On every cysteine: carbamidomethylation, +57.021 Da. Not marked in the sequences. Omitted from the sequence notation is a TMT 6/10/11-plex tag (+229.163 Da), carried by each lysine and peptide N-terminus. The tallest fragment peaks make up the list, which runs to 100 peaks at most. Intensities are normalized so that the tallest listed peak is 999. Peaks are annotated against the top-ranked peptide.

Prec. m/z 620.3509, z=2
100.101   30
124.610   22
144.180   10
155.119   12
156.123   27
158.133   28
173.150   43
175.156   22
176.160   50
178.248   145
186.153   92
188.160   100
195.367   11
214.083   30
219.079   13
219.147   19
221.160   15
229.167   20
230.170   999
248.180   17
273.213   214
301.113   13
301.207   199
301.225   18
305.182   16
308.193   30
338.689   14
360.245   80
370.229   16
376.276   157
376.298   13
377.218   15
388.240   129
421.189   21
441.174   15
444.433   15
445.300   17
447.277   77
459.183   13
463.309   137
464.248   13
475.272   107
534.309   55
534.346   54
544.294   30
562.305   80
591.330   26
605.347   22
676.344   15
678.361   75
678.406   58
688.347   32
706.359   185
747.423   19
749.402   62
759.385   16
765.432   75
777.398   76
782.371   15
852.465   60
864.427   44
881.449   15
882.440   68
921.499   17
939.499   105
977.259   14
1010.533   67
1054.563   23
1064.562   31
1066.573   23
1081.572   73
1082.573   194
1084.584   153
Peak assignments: 376.276 y1 +K; 463.309 y2 +S; 534.346 y3 +A; 678.406 y5 +GS; 765.432 y6 +S; 852.465 y7 +S; 939.499 y8 +S; 301.207 b1 +A; 388.240 b2 +S; 475.272 b3 +S; 562.305 b4 +S; 706.359 b6 +GS; 777.398 b7 +A; 864.427 b8 +S; 445.300 y2-H2O; 747.423 y6-H2O; 370.229 b2-H2O; 544.294 b4-H2O; 688.347 b6-H2O; 759.385 b7-H2O; 273.213 a1; 360.245 a2; 447.277 a3; 534.309 a4; 678.361 a6; 749.402 a7; 230.170 whole tag
Peptide: ASSSGSASK
P(correct): 0.99
Next best: n/a
Modifications: only the fixed ones | Calculated mass: 1238.6872 Da | Intensity explained: 66% | Protein: Microtubule-associated protein RP/EB family member 2 (MAPRE2, Q15555) | Species: Homo sapiens | Neutral mass: 1238.687 Da | Order taken from the database: G5-S6

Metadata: This one is from Homo sapiens. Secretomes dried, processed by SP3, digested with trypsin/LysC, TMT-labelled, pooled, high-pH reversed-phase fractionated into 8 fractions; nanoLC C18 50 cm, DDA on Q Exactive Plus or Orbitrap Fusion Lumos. The sample: material: secretome (cell culture supernatant). Peptides were produced with trypsin as the protease.